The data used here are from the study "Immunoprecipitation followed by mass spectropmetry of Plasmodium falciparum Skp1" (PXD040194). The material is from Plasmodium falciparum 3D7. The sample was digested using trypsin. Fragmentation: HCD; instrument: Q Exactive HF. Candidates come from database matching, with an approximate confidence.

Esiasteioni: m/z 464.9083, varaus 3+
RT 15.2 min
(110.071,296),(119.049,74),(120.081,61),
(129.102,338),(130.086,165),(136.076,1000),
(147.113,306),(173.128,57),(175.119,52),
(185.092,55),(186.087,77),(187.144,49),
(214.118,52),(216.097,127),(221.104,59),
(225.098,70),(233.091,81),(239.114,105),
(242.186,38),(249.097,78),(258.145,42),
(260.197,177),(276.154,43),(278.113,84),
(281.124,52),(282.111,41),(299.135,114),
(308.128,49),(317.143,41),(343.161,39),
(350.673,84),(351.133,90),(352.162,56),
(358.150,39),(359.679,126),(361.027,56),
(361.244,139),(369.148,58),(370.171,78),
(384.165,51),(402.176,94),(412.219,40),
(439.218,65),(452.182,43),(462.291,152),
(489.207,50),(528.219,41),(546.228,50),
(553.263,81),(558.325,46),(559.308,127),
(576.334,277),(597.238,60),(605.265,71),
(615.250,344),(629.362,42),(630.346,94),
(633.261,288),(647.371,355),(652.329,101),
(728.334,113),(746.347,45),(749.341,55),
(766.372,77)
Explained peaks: y1 = 147.113, y2 = 260.197, y3 = 361.244, y4 = 462.291, y5 = 576.334, y6 = 647.371, b3 = 402.176, b4 = 489.207, b5 = 546.228, b6 = 633.261, b7 = 746.347, y1-18 = 129.102, y1-17 = 130.086, y2-18 = 242.186, y5-18 = 558.325, y5-17 = 559.308, y6-18 = 629.362, y6-17 = 630.346, b3-18 = 384.165, b5-18 = 528.219, b6-18 = 615.250, b6-18(2+) = 308.128, b7-18 = 728.334, a6 = 605.265, int(AN) = 186.087, int(NT) = 216.097, int(TH-18) = 221.104, int(HS) = 225.098, int(TH) = 239.114, int(GSI) = 258.145, int(NTT-18) = 299.135, int(NTT) = 317.143, int(HSGS) = 369.148, immonium H = 110.071, immonium Y = 136.076
Possible identities:
#1 YTHSGSIANTTLK (near certain, 99%)
PTMs: none
Formula: C60H97N17O21
Calculated mass: 1391.7045 Da